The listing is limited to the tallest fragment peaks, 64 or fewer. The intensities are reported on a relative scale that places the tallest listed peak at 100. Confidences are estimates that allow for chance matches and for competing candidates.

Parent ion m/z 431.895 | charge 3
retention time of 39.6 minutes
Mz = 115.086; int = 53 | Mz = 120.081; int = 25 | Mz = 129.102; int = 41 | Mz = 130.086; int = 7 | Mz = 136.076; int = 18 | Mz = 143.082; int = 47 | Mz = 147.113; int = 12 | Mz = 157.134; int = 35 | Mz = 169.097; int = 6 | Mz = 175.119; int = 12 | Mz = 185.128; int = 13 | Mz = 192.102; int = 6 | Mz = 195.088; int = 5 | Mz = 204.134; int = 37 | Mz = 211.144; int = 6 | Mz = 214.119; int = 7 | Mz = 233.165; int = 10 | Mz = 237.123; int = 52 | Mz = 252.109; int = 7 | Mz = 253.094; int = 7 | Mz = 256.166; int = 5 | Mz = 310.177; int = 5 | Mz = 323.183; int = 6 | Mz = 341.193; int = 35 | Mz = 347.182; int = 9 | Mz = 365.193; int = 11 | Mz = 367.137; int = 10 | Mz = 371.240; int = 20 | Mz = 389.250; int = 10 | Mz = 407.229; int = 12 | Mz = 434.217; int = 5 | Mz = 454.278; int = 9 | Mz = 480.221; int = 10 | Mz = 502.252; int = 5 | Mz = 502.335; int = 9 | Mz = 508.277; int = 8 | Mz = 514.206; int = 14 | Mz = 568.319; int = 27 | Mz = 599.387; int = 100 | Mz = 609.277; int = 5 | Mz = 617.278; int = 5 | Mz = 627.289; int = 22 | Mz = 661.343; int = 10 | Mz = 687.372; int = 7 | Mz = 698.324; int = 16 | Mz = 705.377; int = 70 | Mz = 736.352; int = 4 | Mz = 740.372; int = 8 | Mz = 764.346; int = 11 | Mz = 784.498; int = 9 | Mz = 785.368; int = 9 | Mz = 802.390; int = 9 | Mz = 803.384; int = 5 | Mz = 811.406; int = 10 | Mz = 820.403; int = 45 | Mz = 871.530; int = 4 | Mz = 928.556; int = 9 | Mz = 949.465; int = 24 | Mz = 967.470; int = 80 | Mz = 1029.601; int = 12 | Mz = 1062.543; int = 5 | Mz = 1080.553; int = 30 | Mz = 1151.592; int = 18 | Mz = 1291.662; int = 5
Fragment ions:
| m/z | ion |
|---|---|
| 115.086 | a2+ |
| 120.081 | imm F |
| 129.102 | y1-H2O+ |
| 130.086 | y1-NH3+ |
| 143.082 | b2+ |
| 147.113 | y1+ |
| 157.134 | int. AL-CO |
| 185.128 | int. AL |
| 195.088 | int. HG |
| 204.134 | y2+ |
| 214.119 | b3+ |
| 252.109 | int. HN |
| 253.094 | int. N[Deamidated]H |
| 256.166 | int. AAL |
| 323.183 | y3-H2O+ |
| 341.193 | y3+ |
| 365.193 | int. HNI |
| 367.137 | int. N[Deamidated]HN |
| 454.278 | y4+ |
| 480.221 | int. N[Deamidated]HNI |
| 502.252 | int. HNIH |
| 514.206 | int. FN[Deamidated]HN |
| 568.319 | y5+ |
| 705.377 | y6+ |
| 803.384 | y7-NH3+ |
| 820.403 | y7+ |
| 967.470 | y8+ |
| 1080.553 | y9+ |
| 1151.592 | y10+ |
Call: AAALFN[Deamidated]HNIHGK
Conf.: very strong
Also possible: none close
Formula: C58H88N18O16
Neutral mass: 1292.663 Da

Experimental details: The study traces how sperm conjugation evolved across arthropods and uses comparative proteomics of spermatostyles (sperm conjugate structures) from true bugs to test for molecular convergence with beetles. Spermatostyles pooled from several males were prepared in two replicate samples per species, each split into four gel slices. Sample details: organism: Cuerna striata; material: spermatostyles (pooled from several males); extract: SDS-PAGE gel slice, in-gel tryptic digest; fraction: gel slice 3. For digestion, trypsin was used. The measurements were made on Orbitrap Fusion Lumos.